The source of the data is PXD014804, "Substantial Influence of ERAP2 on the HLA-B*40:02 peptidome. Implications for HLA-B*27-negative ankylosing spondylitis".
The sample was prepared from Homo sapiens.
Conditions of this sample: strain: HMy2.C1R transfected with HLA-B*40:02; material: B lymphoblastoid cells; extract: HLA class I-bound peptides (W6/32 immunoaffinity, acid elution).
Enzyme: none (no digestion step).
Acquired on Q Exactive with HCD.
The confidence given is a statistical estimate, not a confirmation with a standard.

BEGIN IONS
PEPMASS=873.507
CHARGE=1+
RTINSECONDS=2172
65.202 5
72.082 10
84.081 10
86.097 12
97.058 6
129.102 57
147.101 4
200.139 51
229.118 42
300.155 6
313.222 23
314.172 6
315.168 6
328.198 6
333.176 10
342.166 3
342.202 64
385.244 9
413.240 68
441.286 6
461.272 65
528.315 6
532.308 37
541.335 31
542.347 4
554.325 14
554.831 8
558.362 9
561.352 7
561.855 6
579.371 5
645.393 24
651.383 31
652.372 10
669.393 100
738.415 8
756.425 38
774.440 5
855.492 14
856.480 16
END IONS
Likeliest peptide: VEIAKQSV
How sure: 99%
Modifications: none; Chemical formula: C38H68N10O13; Calculated mass: 872.4967 Da; Backbone bonds with an ion: 7 of 7; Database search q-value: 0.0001; Species: Homo sapiens; Observed mass: 872.500 Da; Residues the ladder does not order: none
Annotated peaks: 72.082: imm V | 84.081: imm K-NH3 | 86.097: imm L/I | 200.139: int AK | 229.118: b2 | 313.222: int IAK | 314.172: int EIA | 315.168: y3-H2O | 328.198: int AKQ | 333.176: y3 | 342.202: b3 | 385.244: a4 | 413.240: b4 | 441.286: int IAKQ | 461.272: y4 | 532.308: y5 | 541.335: b5 | 645.393: y6 | 651.383: b6-H2O | 652.372: b6-NH3 | 669.393: b6 | 738.415: b7-H2O | 756.425: b7 | 774.440: y7 | 855.492: precursor-H2O | 856.480: precursor-NH3